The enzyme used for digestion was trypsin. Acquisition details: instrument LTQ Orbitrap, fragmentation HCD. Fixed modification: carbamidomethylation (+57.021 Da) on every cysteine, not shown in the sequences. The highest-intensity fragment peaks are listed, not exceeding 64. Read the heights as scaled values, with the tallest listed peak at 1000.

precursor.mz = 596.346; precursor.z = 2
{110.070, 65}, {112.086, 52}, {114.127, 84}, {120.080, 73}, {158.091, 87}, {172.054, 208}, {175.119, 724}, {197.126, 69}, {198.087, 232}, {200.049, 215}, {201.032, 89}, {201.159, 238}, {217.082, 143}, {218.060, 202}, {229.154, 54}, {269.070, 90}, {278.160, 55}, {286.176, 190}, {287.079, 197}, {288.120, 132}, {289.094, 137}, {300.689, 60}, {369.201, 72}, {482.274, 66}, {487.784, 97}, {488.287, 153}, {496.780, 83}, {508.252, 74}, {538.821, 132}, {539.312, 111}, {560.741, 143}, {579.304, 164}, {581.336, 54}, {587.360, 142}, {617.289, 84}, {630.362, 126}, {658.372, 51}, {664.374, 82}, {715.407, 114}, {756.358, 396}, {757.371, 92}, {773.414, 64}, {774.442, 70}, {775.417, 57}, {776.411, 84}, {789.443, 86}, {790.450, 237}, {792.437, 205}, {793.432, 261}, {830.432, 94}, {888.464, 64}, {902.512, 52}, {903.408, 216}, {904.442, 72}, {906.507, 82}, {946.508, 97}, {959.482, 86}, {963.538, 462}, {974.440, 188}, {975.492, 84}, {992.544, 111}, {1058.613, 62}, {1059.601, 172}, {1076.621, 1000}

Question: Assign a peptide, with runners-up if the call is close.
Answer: [Dimethyl]-SLGLYGK[Dimethyl]NQR (90%)

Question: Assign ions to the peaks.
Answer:
1076.621	y9
175.119	y1
963.538	y8
793.432	y6
201.159	a2
286.176	b3
1059.601	y9-NH3
630.362	y5
946.508	y8-NH3
158.091	y1-NH3
776.411	y6-NH3
906.507	y7
482.274	y8++
229.154	b2
112.086	imm. R-NH3

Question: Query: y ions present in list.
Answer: y1, y5, y6, y7, y8 and y9.